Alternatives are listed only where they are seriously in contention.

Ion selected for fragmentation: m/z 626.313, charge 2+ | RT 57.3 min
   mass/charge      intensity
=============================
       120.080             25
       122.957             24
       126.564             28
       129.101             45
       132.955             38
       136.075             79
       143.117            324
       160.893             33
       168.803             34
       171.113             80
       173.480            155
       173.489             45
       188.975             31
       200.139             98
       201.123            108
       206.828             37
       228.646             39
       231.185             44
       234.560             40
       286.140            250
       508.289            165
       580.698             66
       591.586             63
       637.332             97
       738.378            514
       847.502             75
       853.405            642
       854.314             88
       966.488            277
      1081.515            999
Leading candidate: AVDLDTEGRYL, 99%
Mods: none
Elemental formula: C54H86N14O20
Theoretical neutral mass: 1250.6143 Da
Bond coverage: 6 of 10
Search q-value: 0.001
Protein match: CCR4-NOT transcription complex subunit 1 (CNOT1, A5YKK6)
Position in protein: 2255-2265
Organism: Homo sapiens
Fragment ions:
  1081.52 y9
  853.41 y7
  738.38 y6
  143.12 a2
  966.49 y8
  286.14 b3
  508.29 y4
  637.33 y5
  171.11 b2
  136.08 immonium Y

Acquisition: The sample was sourced from Homo sapiens. Conditions of this sample: run type: fraction series; strain: SK-N-MC expressing HLA-A*02:01; material: cells; health: Ewing sarcoma; treatment: untreated; extract: HLA class I peptides (bb7.2 immunoprecipitation); fraction: 9. Which protease was used? None; the peptides were measured undigested. The experiment used Orbitrap Fusion as its mass spectrometer.